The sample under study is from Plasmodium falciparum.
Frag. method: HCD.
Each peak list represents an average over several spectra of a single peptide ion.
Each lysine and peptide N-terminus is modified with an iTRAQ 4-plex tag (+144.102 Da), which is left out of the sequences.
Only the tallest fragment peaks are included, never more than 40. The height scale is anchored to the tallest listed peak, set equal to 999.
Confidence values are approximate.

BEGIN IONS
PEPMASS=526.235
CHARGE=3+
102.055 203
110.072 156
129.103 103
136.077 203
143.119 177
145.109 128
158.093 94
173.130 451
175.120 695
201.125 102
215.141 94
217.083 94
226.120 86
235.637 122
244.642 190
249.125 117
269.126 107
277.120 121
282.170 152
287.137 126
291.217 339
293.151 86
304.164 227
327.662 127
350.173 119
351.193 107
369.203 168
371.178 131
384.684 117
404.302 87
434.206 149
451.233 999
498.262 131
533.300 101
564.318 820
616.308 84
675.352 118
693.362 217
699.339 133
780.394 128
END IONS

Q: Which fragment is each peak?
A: 175.120 (y1+) | 304.164 (y2+) | 451.233 (y3+) | 226.120 (y3++) | 564.318 (y4+) | 693.362 (y5+) | 780.394 (y6+) | 282.170 (b1+) | 369.203 (b2+) | 158.093 (y1-NH3+) | 287.137 (y2-NH3+) | 434.206 (y3-NH3+) | 675.352 (y5-H2O+) | 351.193 (b2-H2O+) | 498.262 (b3-H2O+) | 293.151 (b4-H3PO4++) | 699.339 (b5-H3PO4+) | 350.173 (b5-H3PO4++) | 217.083 (int(SE)) | 249.125 (int(FE-CO)) | 277.120 (int(FE)) | 102.055 (E immonium) | 110.072 (H immonium) | 145.109 (intact tag)

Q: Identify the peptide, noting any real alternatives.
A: HSFS(+79.97)NSEIFER - very likely; alternatively HS(+79.97)FSNSEIFER - long shot
Localization is not certain.

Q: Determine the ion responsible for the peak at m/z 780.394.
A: The peak at m/z 780.394 comes from y6+, that is, the last 6 residues (SEIFER), charge 1+.